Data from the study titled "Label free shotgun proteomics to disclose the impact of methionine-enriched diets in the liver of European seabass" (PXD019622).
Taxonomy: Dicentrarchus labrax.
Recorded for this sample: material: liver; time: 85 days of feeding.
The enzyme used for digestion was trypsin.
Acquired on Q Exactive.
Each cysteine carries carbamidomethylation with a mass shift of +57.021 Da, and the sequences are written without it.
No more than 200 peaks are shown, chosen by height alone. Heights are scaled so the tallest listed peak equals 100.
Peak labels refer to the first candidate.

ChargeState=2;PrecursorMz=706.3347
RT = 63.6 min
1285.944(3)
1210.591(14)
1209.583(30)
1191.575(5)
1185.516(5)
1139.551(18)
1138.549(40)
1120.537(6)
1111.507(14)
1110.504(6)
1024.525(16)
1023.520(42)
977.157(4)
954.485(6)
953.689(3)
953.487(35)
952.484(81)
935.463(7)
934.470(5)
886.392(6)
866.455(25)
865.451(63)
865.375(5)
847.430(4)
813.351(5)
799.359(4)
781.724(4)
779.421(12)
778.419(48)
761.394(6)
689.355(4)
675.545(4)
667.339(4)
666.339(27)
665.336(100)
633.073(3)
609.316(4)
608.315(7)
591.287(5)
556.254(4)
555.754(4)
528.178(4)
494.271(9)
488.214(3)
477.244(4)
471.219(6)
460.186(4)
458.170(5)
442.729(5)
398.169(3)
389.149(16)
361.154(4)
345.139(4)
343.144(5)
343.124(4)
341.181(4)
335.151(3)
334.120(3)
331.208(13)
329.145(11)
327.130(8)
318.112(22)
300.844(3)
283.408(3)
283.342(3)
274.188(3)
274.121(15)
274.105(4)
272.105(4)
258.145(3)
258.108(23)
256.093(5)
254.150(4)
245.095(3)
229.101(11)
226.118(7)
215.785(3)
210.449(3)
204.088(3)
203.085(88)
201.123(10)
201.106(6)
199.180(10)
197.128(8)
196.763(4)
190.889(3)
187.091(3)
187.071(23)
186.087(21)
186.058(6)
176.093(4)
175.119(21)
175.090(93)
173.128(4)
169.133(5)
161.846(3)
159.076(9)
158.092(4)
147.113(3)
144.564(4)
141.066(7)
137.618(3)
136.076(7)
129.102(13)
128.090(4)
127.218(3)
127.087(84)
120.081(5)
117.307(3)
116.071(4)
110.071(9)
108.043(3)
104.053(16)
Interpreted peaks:
104.053,immonium M
136.076,immonium Y
141.066,internal AS-H2O
158.092,y1-NH3
159.076,internal AS
173.128,internal SL-CO
175.090,a2
175.119,y1
176.093,a2 isotope
187.071,internal AD
201.123,internal SL
203.085,b2
204.088,b2 isotope
256.093,internal DAS-H2O
258.108,internal ADA
258.145,internal SLG
274.105,internal DAS
274.121,b3
274.188,y2
318.112,internal MAD
331.208,y3
345.139,internal ADAS
361.154,a4
389.149,b4
460.186,b5
477.244,y4-NH3
494.271,y4
591.287,y5-NH3
608.315,y5
609.316,y5 isotope
665.336,y6
666.339,y6 isotope
667.339,y6 2nd isotope
761.394,y7-NH3
778.419,y7
779.421,y7 isotope
865.451,y8
866.455,y8 isotope
934.470,y9-H2O
935.463,y9-NH3
952.484,y9
953.487,y9 isotope
954.485,y9 2nd isotope
1023.520,y10
1024.525,y10 isotope
1120.537,y11-H2O
1138.549,y11
1139.551,y11 isotope
1191.575,y12-H2O
1209.583,y12
1210.591,y12 isotope
Best match: AMADASSLGNYGVR - 0.99
Elemental formula: C58H94N18O21S | Mass error: -0.9 ppm | Matched intensity: 72% | Protein: 15-hydroxyprostaglandin dehydrogenase [NAD(+)] (hpgd, A0A8C4F9E4) | Position in protein: 187-200 | Organism: Dicentrarchus labrax | Order not shown by the fragments: A1-M2